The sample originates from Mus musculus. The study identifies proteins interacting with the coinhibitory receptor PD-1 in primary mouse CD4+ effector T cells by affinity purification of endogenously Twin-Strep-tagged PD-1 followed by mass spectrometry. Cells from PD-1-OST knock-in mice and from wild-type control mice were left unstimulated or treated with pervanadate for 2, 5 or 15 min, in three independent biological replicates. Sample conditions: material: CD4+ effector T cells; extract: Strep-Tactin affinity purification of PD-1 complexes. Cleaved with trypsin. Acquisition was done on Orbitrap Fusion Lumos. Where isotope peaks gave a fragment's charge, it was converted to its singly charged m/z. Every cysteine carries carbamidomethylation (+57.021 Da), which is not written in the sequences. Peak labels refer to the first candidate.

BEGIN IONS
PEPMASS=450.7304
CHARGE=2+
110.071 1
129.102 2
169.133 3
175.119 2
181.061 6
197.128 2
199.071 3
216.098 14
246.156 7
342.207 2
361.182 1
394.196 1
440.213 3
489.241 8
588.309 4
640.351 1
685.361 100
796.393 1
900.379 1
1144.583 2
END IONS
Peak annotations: 685.361 y6 | 216.098 b2 | 489.241 y4 | 246.156 y2 | 588.309 y5 | 169.133 internal PV-28 | 199.071 b2-17 | 440.213 internal PVQD | 197.128 internal PV | 175.119 y1 | 796.393 y7-17 | 361.182 y3
Peptide: SQPVQDAR
Confidence in the match: secure
Modifications: none; Monoisotopic mass: 899.4461 Da; Mass error: +0.2 ppm; Intensity explained: 90%; Backbone bonds with an ion: 6 of 7; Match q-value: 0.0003; Protein's organism: Mus musculus; Precursor neutral mass: 899.446 Da